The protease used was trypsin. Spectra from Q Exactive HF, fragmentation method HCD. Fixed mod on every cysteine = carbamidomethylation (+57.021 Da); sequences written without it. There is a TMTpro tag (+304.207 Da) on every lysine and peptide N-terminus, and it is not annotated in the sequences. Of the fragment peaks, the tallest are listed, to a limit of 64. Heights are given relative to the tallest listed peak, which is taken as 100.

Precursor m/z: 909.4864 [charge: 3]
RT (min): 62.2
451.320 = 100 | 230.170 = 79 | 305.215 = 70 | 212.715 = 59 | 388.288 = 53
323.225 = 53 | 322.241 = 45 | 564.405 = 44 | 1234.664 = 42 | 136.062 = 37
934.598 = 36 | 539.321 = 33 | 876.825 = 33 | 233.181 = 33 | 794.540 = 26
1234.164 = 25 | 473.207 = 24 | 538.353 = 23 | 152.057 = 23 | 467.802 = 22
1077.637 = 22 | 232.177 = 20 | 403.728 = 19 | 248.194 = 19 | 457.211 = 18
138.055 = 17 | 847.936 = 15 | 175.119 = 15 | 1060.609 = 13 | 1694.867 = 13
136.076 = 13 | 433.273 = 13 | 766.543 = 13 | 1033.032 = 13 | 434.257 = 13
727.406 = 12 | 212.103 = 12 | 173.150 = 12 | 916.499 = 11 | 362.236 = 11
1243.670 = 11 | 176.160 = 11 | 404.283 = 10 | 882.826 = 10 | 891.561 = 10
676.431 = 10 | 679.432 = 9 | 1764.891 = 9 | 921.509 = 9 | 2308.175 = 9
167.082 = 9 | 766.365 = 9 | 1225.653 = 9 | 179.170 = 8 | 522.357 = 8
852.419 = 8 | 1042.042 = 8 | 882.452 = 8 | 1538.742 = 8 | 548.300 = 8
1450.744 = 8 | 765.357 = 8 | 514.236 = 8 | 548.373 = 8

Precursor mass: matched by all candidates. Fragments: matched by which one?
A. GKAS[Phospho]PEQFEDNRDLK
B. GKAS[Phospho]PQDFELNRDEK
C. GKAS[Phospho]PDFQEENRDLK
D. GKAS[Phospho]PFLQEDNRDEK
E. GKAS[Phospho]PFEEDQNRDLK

Option E: GKAS[Phospho]PFEEDQNRDLK.

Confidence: 99%
Peak labels: 451.320 [y1] | 564.405 [y2] | 679.432 [y3] | 1077.637 [y6] | 539.321 [y6 2+] | 1450.744 [y9] | 1694.867 [y11] | 847.936 [y11 2+] | 362.236 [b1] | 794.540 [b2] | 1060.609 [y6-NH3] | 882.452 [y12-H3PO4 2+] | 934.598 [b4-H3PO4] | 467.802 [b4-H3PO4 2+] | 1033.032 [b13-H3PO4 2+] | 766.543 [a2] | 876.825 [parent-H3PO4 3+] | 514.236 [int(DQNR)] | 305.215 [tag ion]